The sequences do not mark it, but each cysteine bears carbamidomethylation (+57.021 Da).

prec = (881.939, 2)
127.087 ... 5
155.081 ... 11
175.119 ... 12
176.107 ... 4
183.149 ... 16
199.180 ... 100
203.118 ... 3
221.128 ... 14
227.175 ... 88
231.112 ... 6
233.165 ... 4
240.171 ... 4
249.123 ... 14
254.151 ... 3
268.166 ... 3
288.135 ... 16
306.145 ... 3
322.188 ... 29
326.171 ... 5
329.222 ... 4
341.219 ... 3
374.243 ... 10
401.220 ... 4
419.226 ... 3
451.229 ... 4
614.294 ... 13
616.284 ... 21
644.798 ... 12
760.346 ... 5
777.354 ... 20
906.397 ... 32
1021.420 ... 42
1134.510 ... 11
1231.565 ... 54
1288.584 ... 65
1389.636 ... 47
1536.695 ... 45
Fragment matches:
175.119	y1+ +R
322.188	y2+ +F
451.229	y3+ +E
614.294	y4+ +Y
777.354	y5+ +Y
906.397	y6+ +E
1021.420	y7+ +D
1134.510	y8+ +I
1231.565	y9+ +P
616.284	y9++
1288.584	y10+ +G
644.798	y10++
1389.636	y11+ +T
1536.695	y12+ +F
227.175	b2+ +II
374.243	b3+ +F
760.346	y12-NH3++
199.180	a2+
127.087	internal GP-CO
155.081	internal GP
221.128	internal FT-CO
231.112	internal FT-H2O
249.123	internal FT
268.166	internal GPI
288.135	internal FTG-H2O
306.145	internal FTG
326.171	internal PID
419.226	internal IFTG
Possible peptides:
1. IIFTGPIDEYYEFR	99%
Mods: none | Molecular formula: C85H119N17O24 | Matched intensity: 94% | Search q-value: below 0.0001 | Source protein: UDP-galactopyranose mutase (CCNA_00465, A0A0H3C4Q9) | Neutral mass: 1761.863 Da

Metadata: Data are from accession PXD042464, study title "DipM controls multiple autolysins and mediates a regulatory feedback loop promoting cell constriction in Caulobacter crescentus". Sample origin: Caulobacter vibrioides. Conditions of this sample: strain: NA1000 derivative; material: cells; extract: anti-FLAG co-immunoprecipitation after formaldehyde crosslinking. The proteins were cleaved with trypsin. The mass spectrometer used was Q Exactive Plus, with HCD as the fragmentation method.